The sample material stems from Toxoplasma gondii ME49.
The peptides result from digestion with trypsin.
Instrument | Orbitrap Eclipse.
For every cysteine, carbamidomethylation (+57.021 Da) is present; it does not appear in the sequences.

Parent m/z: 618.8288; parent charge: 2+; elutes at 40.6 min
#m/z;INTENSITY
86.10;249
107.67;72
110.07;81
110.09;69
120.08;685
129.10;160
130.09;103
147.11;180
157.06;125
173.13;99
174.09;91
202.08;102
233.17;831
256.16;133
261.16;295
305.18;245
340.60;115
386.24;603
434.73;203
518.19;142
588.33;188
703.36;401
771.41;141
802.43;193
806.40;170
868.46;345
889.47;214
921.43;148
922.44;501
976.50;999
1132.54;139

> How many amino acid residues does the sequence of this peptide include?
The peptide is 12 residues long.

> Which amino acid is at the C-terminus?
Lysine, K.

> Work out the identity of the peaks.
- 147.11: y(1)
- 386.24: y(4)
- 703.36: y(7)
- 802.43: y(8)
- 889.47: y(9)
- 976.50: y(10)
- 261.16: b(2)
- 129.10: y(1)-H2O
- 130.09: y(1)-NH3
- 233.17: a(2)
- 86.10: imm L/I
- 120.08: imm F

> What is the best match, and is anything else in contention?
{"FLSSVDTTPAAK": 0.99}

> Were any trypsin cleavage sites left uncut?
Zero.

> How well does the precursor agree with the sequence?
The calculated value is m/z 618.8272, and the resulting error is +2.6 ppm.

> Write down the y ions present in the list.
y1, y4, y7, y8, y9 and y10.